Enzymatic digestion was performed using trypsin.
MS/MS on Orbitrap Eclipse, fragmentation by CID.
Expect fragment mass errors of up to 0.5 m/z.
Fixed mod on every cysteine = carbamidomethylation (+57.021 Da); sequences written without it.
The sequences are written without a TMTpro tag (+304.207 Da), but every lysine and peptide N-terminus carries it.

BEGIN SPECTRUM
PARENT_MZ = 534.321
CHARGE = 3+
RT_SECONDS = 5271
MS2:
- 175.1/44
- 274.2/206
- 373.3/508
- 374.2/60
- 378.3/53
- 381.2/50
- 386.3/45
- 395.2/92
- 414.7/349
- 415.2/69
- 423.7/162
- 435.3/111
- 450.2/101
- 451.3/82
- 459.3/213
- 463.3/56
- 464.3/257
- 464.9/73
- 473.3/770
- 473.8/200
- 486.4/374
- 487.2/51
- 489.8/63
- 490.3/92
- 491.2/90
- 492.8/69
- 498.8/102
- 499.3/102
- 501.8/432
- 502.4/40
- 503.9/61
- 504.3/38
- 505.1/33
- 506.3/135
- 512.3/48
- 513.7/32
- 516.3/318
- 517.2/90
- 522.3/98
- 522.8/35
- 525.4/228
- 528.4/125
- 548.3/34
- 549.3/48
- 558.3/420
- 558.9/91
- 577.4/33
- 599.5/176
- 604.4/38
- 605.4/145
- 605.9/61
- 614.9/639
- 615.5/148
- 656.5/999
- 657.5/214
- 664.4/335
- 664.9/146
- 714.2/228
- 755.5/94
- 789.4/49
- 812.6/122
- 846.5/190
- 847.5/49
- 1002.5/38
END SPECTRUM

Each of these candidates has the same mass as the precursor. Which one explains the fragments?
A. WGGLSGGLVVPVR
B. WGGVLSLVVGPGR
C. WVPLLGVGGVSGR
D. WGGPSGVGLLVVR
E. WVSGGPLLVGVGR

Best fit: D
Looking at matched b and y ions, we get 6 for A, 6 for B, 3 for C, 17 for D and 5 for E.

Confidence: very high, 99%
Peaks accounted for: 656.5 is y6; 473.3 is b7²⁺; 614.9 is b10²⁺; 373.3 is y3; 501.8 is b8²⁺; 558.3 is b9²⁺; 486.4 is y4; 414.7 is b6-H2O²⁺; 664.4 is b11²⁺; 464.3 is b7-H2O²⁺; 714.2 is b12²⁺; 657.5 is y6 13C; 274.2 is y2; 846.5 is b6; 599.5 is y5; 423.7 is b6²⁺; 605.4 is b3; 528.4 is prec-H2O³⁺; 812.6 is y8; 499.3 is y10²⁺; 450.2 is y9²⁺; 755.5 is y7; 395.2 is b5²⁺; 492.8 is b8-H2O²⁺; 489.8 is y10-H2O²⁺; 605.9 is b10-H2O²⁺; 374.2 is y3 13C; 463.3 is a1; 378.3 is y7²⁺; 487.2 is y4 13C; 789.4 is b5; 847.5 is b6 13C; 549.3 is b9-H2O²⁺; 175.1 is y1; 1002.5 is b8; 548.3 is b2; 577.4 is a3